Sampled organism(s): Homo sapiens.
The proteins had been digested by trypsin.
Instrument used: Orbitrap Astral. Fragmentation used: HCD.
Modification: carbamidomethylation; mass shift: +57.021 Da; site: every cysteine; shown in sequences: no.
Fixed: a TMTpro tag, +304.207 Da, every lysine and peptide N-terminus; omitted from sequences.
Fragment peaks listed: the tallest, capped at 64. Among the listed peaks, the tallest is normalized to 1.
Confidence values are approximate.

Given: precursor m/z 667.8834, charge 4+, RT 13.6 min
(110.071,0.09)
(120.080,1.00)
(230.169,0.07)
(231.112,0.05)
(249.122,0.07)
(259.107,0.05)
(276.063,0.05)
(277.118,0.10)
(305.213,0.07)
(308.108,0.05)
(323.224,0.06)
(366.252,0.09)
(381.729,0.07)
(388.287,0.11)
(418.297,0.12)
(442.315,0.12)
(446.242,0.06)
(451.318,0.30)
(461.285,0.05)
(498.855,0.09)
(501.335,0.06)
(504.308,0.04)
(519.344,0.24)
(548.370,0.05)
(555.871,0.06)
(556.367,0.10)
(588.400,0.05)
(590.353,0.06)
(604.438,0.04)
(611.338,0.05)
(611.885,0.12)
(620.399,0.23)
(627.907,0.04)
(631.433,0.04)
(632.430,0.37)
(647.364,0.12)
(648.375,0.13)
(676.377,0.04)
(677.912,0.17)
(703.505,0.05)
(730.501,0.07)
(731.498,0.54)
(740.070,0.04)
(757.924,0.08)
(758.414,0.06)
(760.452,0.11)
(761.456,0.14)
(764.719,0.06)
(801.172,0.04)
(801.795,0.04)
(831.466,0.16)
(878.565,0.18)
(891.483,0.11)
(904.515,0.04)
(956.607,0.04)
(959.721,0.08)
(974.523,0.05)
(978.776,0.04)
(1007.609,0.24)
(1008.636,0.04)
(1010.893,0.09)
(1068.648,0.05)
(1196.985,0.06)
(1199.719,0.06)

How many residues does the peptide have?
Peptide length = 14 residues.

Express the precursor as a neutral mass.
Result 2667.504 Da; calc: (m/z − 1.00728) × 4.

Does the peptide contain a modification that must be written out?
No, none to report.

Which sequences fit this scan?
1. LTLVFEFCDQDLKK (near certain)

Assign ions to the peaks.
mz,ion
120.080,imm(F)
249.122,int. FE-CO
259.107,int. FE-H2O
276.063,int. CD
277.118,int. FE
305.213,cleaved tag
308.108,int. FC
418.297,b(1)
442.315,y(2)++
451.318,y(1)
498.855,y(3)++
501.335,b(2)-H2O
519.344,b(2)
556.367,y(4)++
604.438,a(3)
611.885,y(5)-NH3++
620.399,y(5)++
632.430,b(3)
677.912,y(6)++
703.505,a(4)
731.498,b(4)
757.924,y(7)++
831.466,y(8)++
878.565,b(5)
1007.609,b(6)